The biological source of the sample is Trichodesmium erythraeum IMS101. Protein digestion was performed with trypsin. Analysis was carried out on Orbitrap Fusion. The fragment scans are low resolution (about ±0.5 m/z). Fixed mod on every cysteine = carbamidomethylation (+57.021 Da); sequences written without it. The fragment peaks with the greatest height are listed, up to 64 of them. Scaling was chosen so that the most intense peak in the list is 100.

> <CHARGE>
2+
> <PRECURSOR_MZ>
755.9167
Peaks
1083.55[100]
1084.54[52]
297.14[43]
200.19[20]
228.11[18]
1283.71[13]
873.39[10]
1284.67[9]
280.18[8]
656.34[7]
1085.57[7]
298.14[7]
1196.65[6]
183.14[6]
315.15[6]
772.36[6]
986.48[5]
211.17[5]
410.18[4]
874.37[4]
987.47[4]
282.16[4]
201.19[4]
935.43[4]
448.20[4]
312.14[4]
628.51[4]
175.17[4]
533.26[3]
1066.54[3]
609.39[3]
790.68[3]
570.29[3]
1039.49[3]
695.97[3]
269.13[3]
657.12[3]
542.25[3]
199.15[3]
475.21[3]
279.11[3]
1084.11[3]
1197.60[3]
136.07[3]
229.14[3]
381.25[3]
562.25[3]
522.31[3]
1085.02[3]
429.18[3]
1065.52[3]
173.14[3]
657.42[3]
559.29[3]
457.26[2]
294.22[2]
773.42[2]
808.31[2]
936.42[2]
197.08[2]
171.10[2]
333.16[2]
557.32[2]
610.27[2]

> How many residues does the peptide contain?
Residue count: 13.

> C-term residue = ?
Arginine, i.e. R.

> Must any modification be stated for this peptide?
Negative.

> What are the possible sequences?
NLSIPLTYSVFTR [confident]

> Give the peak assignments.
imm. Y: 136.07
y1: 175.17
a2: 200.19
b2-NH3: 211.17
b2: 228.11
b3-H2O: 297.14
b3: 315.15
b4-H2O: 410.18
y4: 522.31
y9 2+: 542.25
y5: 609.39
y6: 772.36
y6 13C: 773.42
y7: 873.39
y7 13C: 874.37
y8: 986.48
y9-H2O: 1065.52
y9-NH3: 1066.54
y9: 1083.55
y10: 1196.65
y10 13C: 1197.60
y11: 1283.71
y11 13C: 1284.67

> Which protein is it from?
PatU (Tery_0160, Q11A20), residues 140 to 152.

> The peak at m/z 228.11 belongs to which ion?
m/z 228.11 is identified as b2, representing the first 2 residues (NL), charge 1+.